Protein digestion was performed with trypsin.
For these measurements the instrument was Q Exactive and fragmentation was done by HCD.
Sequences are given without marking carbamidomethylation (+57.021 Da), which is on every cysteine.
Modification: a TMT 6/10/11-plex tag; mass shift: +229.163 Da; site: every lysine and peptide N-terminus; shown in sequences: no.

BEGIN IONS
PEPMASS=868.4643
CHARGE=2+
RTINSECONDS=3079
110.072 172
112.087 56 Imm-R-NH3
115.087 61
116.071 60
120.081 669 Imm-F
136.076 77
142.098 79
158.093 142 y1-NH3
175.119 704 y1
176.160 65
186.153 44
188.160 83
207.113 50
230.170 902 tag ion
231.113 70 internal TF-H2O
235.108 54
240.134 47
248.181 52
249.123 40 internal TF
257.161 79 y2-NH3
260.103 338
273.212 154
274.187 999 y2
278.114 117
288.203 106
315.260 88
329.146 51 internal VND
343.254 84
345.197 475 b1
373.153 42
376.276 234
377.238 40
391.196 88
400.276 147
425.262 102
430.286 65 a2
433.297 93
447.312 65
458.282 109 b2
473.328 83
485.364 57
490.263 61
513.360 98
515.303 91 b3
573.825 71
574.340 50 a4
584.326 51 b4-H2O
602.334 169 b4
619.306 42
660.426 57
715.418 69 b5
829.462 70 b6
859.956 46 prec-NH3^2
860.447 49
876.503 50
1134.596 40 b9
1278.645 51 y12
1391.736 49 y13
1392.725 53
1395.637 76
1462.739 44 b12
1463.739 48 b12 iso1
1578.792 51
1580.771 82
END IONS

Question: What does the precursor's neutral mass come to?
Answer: 1734.914 Da = 2 × (m/z − 1.00728).

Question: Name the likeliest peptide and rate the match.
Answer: DLGSLNGTFVNDVR
Conf.: 99%

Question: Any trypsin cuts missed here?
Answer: There are none.